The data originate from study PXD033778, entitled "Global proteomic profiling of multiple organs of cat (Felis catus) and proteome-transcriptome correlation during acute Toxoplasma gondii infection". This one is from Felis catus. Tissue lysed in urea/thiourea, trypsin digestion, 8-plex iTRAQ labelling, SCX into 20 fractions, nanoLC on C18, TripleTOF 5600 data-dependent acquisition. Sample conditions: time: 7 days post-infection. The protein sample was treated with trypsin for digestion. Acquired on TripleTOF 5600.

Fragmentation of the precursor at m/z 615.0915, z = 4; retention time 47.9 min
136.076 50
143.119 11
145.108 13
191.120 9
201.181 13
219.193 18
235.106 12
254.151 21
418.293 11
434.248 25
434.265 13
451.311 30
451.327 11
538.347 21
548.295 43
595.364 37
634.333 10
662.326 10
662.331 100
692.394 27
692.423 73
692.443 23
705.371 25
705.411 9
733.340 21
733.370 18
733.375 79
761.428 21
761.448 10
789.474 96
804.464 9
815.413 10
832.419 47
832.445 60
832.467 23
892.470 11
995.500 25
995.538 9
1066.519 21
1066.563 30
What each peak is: [(136.076, "immonium Y"), (235.106, "internal YA"), (434.248, "b1+"), (451.311, "y1+"), (538.347, "y2+"), (548.295, "b2+"), (595.364, "y3+"), (634.333, "a3+"), (662.331, "b3+"), (692.423, "y4+"), (733.375, "b4+"), (789.474, "y5+"), (804.464, "y13-H2O++"), (815.413, "b5-NH3+"), (832.445, "b5+"), (995.500, "b6+"), (1066.563, "b7+")]
Peptide candidates:
- (+304.21)-ENNAVYAFLGLTAPPGSK(+304.21) [99%]
Elemental formula: C98[13C]14H177N27[15N]2O32; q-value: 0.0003; Species: Felis catus; Measured neutral mass: 2456.337 Da